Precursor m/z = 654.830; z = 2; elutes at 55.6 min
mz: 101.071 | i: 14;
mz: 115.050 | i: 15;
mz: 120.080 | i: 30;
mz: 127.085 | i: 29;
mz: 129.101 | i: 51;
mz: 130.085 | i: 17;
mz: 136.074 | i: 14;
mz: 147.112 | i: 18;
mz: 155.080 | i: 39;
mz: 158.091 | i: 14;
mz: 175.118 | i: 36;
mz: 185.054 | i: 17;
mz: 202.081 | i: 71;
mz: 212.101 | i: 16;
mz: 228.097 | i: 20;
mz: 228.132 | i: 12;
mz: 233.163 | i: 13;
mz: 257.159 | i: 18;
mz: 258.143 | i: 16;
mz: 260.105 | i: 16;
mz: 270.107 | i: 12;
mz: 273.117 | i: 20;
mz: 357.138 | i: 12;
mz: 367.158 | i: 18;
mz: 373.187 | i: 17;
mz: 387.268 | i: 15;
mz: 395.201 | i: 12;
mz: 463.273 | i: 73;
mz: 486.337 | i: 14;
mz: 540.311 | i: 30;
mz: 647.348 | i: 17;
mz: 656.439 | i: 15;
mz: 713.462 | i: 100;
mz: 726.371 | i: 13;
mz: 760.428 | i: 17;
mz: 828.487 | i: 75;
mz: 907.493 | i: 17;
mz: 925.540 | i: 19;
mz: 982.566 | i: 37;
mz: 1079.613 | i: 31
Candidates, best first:
#1 SNAEFLMQIQK (confident)
Modifications: none | Intensity explained: 33% | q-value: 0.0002 | Protein: Transcription termination factor Rho (rho, Q8CJR6) | Location: 675-685 | Measured neutral mass: 1307.645 Da | Stretches of unproven order: S1-N2, M7-Q10
Assignments:
202.081	b2
129.101	y1-H2O
120.080	imm. F
273.117	b3
147.112	y1
257.159	y2-H2O
130.085	y1-NH3
647.348	y5
907.493	y7
760.428	y6
185.054	b2-NH3
373.187	int LMQ
258.143	y2-NH3
101.071	imm. Q
Likely interfering peptide: GAVPGPNGGLVLVR (2+, m/z 653.38): y1 175.118, b3 228.132, y3 387.268, y4 486.337, y6 656.439, y7 713.462

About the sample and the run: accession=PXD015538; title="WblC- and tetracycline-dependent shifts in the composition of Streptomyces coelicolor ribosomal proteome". Sampled organism(s): Streptomyces coelicolor A3(2). Experimental condition: strain: A3(2); material: 70S ribosome fraction; genotype: wild type; treatment: untreated. Proteolytic enzyme: trypsin. Note that the data were acquired on Q Exactive with HCD fragmentation.